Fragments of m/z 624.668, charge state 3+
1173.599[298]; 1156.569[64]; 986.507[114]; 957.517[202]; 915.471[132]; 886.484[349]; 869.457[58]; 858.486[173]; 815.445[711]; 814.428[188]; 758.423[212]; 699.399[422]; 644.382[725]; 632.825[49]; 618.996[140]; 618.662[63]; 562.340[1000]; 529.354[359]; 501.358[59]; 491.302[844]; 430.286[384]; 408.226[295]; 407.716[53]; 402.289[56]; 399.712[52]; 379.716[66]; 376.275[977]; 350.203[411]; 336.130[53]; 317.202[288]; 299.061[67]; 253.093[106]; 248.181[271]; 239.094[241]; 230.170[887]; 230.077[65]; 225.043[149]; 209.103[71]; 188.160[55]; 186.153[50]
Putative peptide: [+229.1629]-SLVDNGAATDHADK[+229.1629] (very high, 99%)
Formula: C73[13C]8H132N20[15N]2O28; Calculated monoisotopic mass: 1870.9790 Da; Matched intensity: 87%; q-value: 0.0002; Precursor neutral mass: 1870.982 Da; Stretches of unproven order: none
Assigned peaks:
1173.599[298] b10; 1156.569[64] b10-NH3; 986.507[114] y7; 957.517[202] b8; 915.471[132] y6; 886.484[349] b7; 869.457[58] b7-NH3; 858.486[173] a7; 815.445[711] b6; 814.428[188] y5; 758.423[212] b5; 699.399[422] y4; 644.382[725] b4; 632.825[49] ?; 618.996[140] prec-NH3+++; 618.662[63] prec-H2O+++; 562.340[1000] y3; 529.354[359] b3; 501.358[59] a3; 491.302[844] y2; 430.286[384] b2; 408.226[295] ?; 407.716[53] y5++; 402.289[56] a2; 399.712[52] ?; 379.716[66] ?; 376.275[977] y1; 350.203[411] y4++; 336.130[53] ?; 317.202[288] b1; 299.061[67] ?; 253.093[106] internal DH; 248.181[271] ?; 239.094[241] ?; 230.170[887] cleaved tag; 230.077[65] internal DN; 225.043[149] ?; 209.103[71] internal HA; 188.160[55] ?; 186.153[50] ?

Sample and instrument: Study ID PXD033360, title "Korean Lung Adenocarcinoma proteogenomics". Taxon: Homo sapiens. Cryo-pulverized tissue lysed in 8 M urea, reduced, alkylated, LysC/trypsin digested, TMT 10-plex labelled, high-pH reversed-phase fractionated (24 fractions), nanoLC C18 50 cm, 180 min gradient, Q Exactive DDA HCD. The sample: material: lung tissue; clinical group: never-smoker lung adenocarcinoma without EGFR or ALK alteration; extract: tryptic peptides, high-pH reversed-phase fraction, global proteome; fraction: 4. The protease here was trypsin. Note that the data were acquired on Q Exactive with HCD fragmentation.